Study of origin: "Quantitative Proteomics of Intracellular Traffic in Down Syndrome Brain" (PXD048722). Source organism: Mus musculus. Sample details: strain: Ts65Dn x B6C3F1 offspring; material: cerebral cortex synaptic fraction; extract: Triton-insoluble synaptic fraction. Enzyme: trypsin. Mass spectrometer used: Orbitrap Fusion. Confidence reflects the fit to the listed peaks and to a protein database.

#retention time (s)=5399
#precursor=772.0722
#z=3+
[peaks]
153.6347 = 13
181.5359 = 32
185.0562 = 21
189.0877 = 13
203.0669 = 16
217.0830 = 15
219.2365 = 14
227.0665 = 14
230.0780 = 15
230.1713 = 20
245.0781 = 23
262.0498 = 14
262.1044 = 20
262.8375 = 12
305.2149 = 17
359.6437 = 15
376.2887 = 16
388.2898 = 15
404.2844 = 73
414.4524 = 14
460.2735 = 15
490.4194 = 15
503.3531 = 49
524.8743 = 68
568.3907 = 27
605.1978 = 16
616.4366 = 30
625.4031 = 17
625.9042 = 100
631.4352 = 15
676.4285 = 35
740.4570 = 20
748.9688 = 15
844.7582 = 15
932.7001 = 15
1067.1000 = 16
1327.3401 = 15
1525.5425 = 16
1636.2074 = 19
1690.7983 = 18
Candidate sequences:
1. [TMTpro]-VVLK[TMTpro]SDTQQSEDNNE (prob. 0.99)
Elemental formula: C84[13C]14H162N22[15N]4O37 | Precursor mass error: +0.1 ppm | Backbone bonds with an ion: 9 of 14 | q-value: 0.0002 | Species: Mus musculus | Measured neutral mass: 2313.195 Da
Peak labels:
m/z 625.9042: b6(2+)
m/z 404.2844: b1
m/z 524.8743: b4(2+)
m/z 503.3531: b2
m/z 676.4285: b7(2+)
m/z 616.4366: b3
m/z 568.3907: b5(2+)
m/z 245.0781: y2-NH3
m/z 185.0562: internal SD-H2O
m/z 262.1044: y2
m/z 740.4570: b8(2+)
m/z 305.2149: cleaved tag
m/z 203.0669: internal SD
m/z 376.2887: a1
m/z 217.0830: internal DT
m/z 230.0780: internal DN
m/z 189.0877: internal DT-CO